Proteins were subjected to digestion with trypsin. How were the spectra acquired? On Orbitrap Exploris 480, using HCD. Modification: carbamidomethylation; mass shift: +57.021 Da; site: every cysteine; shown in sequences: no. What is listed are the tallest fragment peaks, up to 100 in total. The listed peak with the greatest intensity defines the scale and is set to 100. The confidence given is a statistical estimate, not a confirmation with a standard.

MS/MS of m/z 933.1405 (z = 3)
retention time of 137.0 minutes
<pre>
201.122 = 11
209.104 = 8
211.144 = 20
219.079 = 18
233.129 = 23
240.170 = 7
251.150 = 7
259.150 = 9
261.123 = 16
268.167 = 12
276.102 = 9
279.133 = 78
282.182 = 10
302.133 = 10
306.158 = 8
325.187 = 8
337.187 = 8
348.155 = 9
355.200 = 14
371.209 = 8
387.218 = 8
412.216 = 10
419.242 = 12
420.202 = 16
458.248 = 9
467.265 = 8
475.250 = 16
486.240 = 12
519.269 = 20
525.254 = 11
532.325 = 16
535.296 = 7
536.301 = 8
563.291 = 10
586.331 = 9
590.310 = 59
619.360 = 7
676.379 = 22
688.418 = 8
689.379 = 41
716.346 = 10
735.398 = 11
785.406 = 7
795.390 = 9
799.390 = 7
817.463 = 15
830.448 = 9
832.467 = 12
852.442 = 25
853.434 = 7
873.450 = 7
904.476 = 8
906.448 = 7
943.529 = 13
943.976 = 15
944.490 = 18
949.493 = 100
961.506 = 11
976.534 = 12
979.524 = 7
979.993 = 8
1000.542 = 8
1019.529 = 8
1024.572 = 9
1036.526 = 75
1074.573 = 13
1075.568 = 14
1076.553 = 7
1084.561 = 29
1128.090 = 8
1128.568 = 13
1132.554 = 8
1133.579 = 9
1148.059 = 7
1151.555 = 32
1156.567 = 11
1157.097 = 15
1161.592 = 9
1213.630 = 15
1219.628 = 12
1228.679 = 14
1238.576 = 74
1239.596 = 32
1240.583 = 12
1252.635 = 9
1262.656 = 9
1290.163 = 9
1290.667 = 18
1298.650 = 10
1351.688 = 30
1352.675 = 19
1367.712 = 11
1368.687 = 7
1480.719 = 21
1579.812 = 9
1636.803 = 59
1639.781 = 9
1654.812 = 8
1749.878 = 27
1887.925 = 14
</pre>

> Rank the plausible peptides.
SMGPLGSPIAHIGVELSDSPYVAVNMR
Reliability: 99%

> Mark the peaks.
201.122  int LS
209.104  int AH
211.144  int PL
219.079  b2+
233.129  int PY-CO
251.150  int HI
261.123  int PY
268.167  int GPL
276.102  b3+
282.182  int PIA
306.158  y2+
325.187  int GPLG
348.155  int SPY
355.200  int PLGS
419.242  int PIAH
420.202  y3+
475.250  y8++
486.240  b5+
519.269  y4+
525.254  b6-H2O+
532.325  int PIAHI
590.310  y5+
689.379  y6+
852.442  y7+
943.976  y17++
949.493  y8+
1036.526  y9+
1075.568  y20-H2O++
1084.561  y20++
1128.090  y21++
1148.059  y22-NH3++
1151.555  y10+
1161.592  b12+
1238.576  y11+
1252.635  y24-H2O++
1290.163  y25++
1290.667  y25++ M+1
1351.688  y12+
1480.719  y13+
1636.803  y15+
1749.878  y16+